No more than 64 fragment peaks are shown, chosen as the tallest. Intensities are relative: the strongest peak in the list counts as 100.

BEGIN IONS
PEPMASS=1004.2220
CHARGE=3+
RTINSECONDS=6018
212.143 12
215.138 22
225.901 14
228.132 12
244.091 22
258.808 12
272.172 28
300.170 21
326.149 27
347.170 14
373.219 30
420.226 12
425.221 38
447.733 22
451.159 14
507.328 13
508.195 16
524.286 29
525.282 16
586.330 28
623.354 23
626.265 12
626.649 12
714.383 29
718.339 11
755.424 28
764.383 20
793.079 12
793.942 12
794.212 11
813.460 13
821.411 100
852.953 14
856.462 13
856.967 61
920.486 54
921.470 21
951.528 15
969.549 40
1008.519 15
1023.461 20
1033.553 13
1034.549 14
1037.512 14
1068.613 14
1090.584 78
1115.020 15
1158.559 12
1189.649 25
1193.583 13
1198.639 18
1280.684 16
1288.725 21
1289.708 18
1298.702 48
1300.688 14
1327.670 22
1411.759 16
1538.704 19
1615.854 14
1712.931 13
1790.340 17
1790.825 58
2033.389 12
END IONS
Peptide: KEVVEAVTIVETPPMVVVGIVGYVETPR, probability 0.99
Mods: none; Elemental formula: C137H228N32O41S; Monoisotopic mass: 3009.6460 Da; Precursor error: -0.6 ppm; Backbone bonds with an ion: 15 of 27; From protein: Large ribosomal subunit protein uL3 (RPL3, P39023); Position in protein: 70-97; Taxon: Homo sapiens; Observed mass: 3009.644 Da; Residues the ladder does not order: K1-V7, E11-T12, P14-V16, Y23-E25, P27-R28
Ions assigned: 215.14 -> int(TI), 272.17 -> y2, 326.15 -> int(PPM), 373.22 -> y3, 420.23 -> b8-NH3++, 425.22 -> int(PPMV), 524.29 -> int(PPMVV), 586.33 -> y11-H2O++, 623.35 -> int(PPMVVV), 755.42 -> b7, 764.38 -> y6, 821.41 -> y7, 852.95 -> b16-H2O++, 856.46 -> b8, 856.97 -> y16++, 920.49 -> y8, 951.53 -> b9-H2O, 969.55 -> b9, 1033.55 -> y9, 1034.55 -> y9 13C, 1068.61 -> b10, 1090.58 -> y10, 1189.65 -> y11, 1280.68 -> b12-H2O, 1288.73 -> y12, 1298.70 -> b12, 1615.85 -> y15, 1712.93 -> y16

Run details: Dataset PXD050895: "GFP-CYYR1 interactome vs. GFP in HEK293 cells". Taxon: Homo sapiens. Recorded for this sample: strain: HEK293; material: cell lysate; extract: GFP-Trap affinity pull-down. Proteolysis: trypsin. The instrument in this experiment was Q Exactive HF-X; ions were fragmented by HCD.